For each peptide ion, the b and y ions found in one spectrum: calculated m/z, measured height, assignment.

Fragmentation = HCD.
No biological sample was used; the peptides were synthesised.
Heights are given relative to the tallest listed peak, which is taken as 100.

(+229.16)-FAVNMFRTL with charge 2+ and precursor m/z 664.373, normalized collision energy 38
132.102/4% <y1>; 233.150/21% <y2>;
377.239/42% <b1>; 389.251/8% <y3>;
448.276/50% <b2>; 536.319/8% <y4>;
547.344/42% <b3>; 548.302/63% <b7 2+>;
598.826/13% <b8 2+>; 661.387/100% <b4>;
667.360/10% <y5>; 781.403/21% <y6>;
792.428/66% <b5>; 880.471/21% <y7>;
939.496/24% <b6>; 951.508/52% <y8>

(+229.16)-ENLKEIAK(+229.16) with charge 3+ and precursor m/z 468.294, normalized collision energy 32
224.160/4% <y2 2+>; 280.702/3% <y3 2+>;
357.721/2% <b4 2+>; 359.213/3% <b1>;
376.276/55% <y1>; 409.271/4% <y5 2+>;
422.242/59% <b5 2+>; 447.313/100% <y2>;
473.256/31% <b2>; 478.784/14% <b6 2+>;
514.303/4% <b7 2+>; 560.397/56% <y3>;
586.340/66% <b3>; 689.440/44% <y4>;
714.435/21% <b4>; 843.477/8% <b5>

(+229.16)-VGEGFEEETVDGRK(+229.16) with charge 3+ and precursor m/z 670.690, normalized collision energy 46
266.692/3% <y2 2+>; 295.203/100% <y3 2+>;
329.239/49% <b1>; 352.716/4% <y4 2+>;
376.276/97% <y1>; 386.260/41% <b2>;
402.250/4% <y5 2+>; 452.774/9% <y6 2+>;
515.303/56% <b3>; 517.296/6% <y7 2+>;
572.324/71% <b4>; 581.817/4% <y8 2+>;
589.398/55% <y3>; 704.425/9% <y4>;
719.393/62% <b5>; 748.383/7% <y11 2+>;
803.494/5% <y5>; 841.415/6% <y13 2+>;
848.435/47% <b6>; 904.541/7% <y6>;
977.478/32% <b7>; 1033.584/7% <y7>;
1106.520/12% <b8>; 1162.627/7% <y8>;
1291.669/3% <y9>; 1421.663/3% <b11>;
1478.685/3% <b12>; 1681.823/4% <y13>

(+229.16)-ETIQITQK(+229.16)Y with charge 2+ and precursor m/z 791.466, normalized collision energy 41
359.213/57% <b1>; 460.260/76% <b2>;
539.339/31% <y2>; 573.345/49% <b3>;
667.398/18% <y3>; 700.929/4% <b8 2+>;
701.403/100% <b4>; 768.445/40% <y4>;
814.487/28% <b5>; 881.529/16% <y5>;
915.535/13% <b6>; 1009.588/11% <y6>;
1043.593/7% <b7>; 1122.672/5% <y7>;
1223.720/5% <y8>

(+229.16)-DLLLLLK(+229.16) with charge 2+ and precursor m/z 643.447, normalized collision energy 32
345.197/70% <b1>; 376.276/90% <y1>;
458.281/61% <b2>; 489.360/83% <y2>;
571.365/100% <b3>; 602.444/83% <y3>;
684.449/96% <b4>; 715.528/94% <y4>;
797.533/85% <b5>; 828.612/49% <y5>;
910.617/46% <b6>; 941.696/39% <y6>

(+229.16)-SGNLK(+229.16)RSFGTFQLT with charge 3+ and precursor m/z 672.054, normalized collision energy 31
120.066/25% <y1>; 233.150/50% <y2>;
827.477/25% <b11 2+>; 891.507/100% <b12 2+>

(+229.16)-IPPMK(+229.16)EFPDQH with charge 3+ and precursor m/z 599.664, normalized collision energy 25
156.077/68% <y1>; 284.135/19% <y2>;
343.254/41% <b1>; 440.307/1% <b2>;
496.215/16% <y4>; 513.333/7% <b5 2+>;
577.854/23% <b6 2+>; 643.283/7% <y5>;
651.388/48% <b7 2+>; 679.342/2% <y9 2+>;
699.915/2% <b8 2+>; 727.869/37% <y10 2+>;
757.428/100% <b9 2+>; 821.457/74% <b10 2+>

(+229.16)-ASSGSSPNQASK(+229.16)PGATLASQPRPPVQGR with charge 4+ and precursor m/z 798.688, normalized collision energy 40
175.119/27% <y1>; 232.140/6% <y2>;
301.207/27% <b1>; 327.190/6% <y6 2+>;
360.199/6% <y3>; 388.239/16% <b2>;
453.767/10% <y8 2+>; 475.271/13% <b3>;
493.279/3% <y14 3+>; 517.796/3% <y9 2+>;
532.293/19% <b4>; 556.320/10% <y5>;
561.312/3% <y10 2+>; 596.831/4% <y11 2+>;
619.325/40% <b5>; 653.373/90% <y6>;
663.723/7% <y17 3+>; 692.734/7% <y18 3+>;
703.897/4% <y13 2+>; 706.357/94% <b6>;
716.413/7% <y19 3+>; 739.415/4% <y14 2+>;
759.099/4% <y20 3+>; 767.926/16% <y15 2+>;
780.923/36% <b12 2+>; 803.410/1% <b7>;
809.474/3% <y7>; 816.452/100% <y16 2+>;
829.449/13% <b13 2+>; 847.126/4% <b22 3+>;
857.960/4% <b14 2+>; 858.475/6% <y23 3+>;
879.477/4% <b23 3+>; 893.478/6% <b15 2+>;
906.527/9% <y8>; 917.453/25% <b8>;
935.504/12% <y26 3+>; 944.002/7% <b16 2+>;
964.514/7% <y27 3+>; 987.537/3% <b26 3+>;
995.081/4% <y17 2+>; 1000.544/10% <b17 2+>;
1006.544/12% <b27 3+>; 1036.063/4% <b18 2+>;
1038.597/13% <y18 2+>; 1045.511/16% <b9>;
1074.116/12% <y19 2+>; 1079.579/7% <b19 2+>;
1116.548/12% <b10>; 1121.617/4% <y10>;
1138.145/3% <y20 2+>; 1143.608/4% <b20 2+>;
1192.655/4% <y11>; 1195.167/3% <y21 2+>;
1203.580/12% <b11>; 1243.693/9% <y22 2+>;
1477.823/6% <y14>; 1631.898/4% <y16>